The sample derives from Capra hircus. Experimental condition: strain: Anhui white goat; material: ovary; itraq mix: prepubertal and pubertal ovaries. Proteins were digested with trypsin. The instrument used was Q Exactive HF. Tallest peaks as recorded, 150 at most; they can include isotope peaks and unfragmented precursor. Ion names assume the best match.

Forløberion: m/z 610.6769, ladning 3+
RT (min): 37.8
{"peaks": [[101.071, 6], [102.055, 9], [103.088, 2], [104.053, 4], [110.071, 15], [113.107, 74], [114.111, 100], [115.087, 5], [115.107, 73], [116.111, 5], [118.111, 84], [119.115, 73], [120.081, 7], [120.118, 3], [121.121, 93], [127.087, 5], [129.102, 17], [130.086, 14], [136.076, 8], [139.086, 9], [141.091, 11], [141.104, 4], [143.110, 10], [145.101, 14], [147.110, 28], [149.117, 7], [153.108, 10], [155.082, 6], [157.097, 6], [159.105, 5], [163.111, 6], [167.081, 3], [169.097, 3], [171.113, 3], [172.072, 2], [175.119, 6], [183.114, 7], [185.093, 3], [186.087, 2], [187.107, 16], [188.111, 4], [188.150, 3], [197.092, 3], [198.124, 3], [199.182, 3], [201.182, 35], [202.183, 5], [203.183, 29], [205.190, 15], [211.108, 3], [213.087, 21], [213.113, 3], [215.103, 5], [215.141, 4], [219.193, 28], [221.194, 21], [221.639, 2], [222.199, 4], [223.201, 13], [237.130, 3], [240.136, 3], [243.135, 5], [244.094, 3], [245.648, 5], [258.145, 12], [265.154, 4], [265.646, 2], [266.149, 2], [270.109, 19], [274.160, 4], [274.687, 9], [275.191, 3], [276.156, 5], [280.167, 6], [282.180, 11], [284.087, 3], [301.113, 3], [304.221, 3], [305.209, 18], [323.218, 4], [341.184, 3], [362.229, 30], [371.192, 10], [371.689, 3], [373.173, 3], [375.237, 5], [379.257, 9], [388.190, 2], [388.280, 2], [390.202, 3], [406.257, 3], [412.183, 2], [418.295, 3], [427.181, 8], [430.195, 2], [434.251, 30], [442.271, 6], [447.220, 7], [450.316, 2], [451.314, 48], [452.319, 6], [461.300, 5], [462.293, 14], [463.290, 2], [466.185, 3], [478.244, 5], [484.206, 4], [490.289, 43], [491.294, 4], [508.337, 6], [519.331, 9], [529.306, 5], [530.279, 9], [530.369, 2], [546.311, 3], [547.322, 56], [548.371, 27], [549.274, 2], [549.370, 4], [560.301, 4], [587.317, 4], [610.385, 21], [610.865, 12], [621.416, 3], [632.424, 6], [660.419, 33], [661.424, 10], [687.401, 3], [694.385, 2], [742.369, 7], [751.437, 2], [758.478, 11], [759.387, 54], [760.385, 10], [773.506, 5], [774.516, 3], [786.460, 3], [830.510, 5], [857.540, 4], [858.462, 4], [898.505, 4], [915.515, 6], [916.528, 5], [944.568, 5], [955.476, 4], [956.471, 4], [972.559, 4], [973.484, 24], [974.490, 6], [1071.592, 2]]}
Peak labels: y1+ +K(itraq8) 451.314; y2+ +P 548.371; y2++ 274.687; y4+ +N(-nh3)L 758.478; y5+ +V 857.540; y6+ +D 972.559; b1+ +(itraq8)-G 362.229; b2+ +Q 490.289; b3+ +G 547.322; b5+ +PD 759.387; b6+ +V 858.462; b7+ +D 973.484; b3-H2O+ 529.306; b3-NH3+ 530.279; b5-NH3+ 742.369; b7-H2O+ 955.476; b7-NH3+ 956.471; a2+ 462.293; precursor++ 915.515; GPD internal 270.109; PDVD internal 427.181; imm Q 101.071; whole tag 305.209; reporter 113.107; reporter 114.111; reporter 115.107; reporter 116.111; reporter 118.111; reporter 119.115; reporter 120.118; reporter 121.121; y2++ M+1 275.191; y1+ M+1 452.319; b2+ M+1 491.294; y2+ M+1 549.370; b5+ M+1 760.385; b7+ M+1 974.490
Ranked matches:
1) (itraq8)-GQGPDVDVN(-nh3)LPK(itraq8) - 0.70
Observed mass: 1829.009 Da